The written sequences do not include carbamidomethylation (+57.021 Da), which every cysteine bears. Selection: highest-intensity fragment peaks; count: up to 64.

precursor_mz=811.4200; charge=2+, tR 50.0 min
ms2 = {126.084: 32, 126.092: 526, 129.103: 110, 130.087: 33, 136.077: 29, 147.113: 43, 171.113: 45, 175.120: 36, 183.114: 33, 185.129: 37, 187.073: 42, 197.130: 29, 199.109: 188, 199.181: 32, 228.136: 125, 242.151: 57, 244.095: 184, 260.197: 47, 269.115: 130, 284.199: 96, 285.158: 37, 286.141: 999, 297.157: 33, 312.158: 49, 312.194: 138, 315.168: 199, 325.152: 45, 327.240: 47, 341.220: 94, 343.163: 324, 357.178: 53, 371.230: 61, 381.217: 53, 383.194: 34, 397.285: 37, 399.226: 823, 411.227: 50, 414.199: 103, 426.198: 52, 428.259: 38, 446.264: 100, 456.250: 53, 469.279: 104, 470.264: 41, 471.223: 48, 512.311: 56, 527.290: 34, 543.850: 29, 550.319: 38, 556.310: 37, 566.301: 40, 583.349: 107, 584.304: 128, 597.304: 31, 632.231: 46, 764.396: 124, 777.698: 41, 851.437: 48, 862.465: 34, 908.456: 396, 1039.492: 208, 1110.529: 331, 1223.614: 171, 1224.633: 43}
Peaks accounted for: 286.141: b2, 399.226: b3, 908.456: y9, 1110.529: y11, 1039.492: y10, 1223.614: y12, 269.115: b2-NH3, 764.396: y7, 129.103: y1-H2O, 583.349: b5, 446.264: y4, 371.230: a3, 512.311: b4, 381.217: b3-H2O, 851.437: y8, 260.197: y2, 147.113: y1, 187.073: GE internal, 185.129: LA internal, 130.087: y1-NH3
Peptide candidates:
1. (+42.01)-DKLLAMGSGNFGEIK - very high, 98%
Modified residues: acetylation on the N-terminus | Formula: C71H116N18O23S | Monoisotopic mass: 1620.8181 Da | Precursor error: +4.5 ppm | Intensity explained: 53% | Measured neutral mass: 1620.825 Da | Residues whose order the peaks leave open: D1-K2, G9-F11, G12-E13

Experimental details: Species of origin: Homo sapiens. Enzymatic digestion was performed using trypsin. Peptide fragmentation: HCD.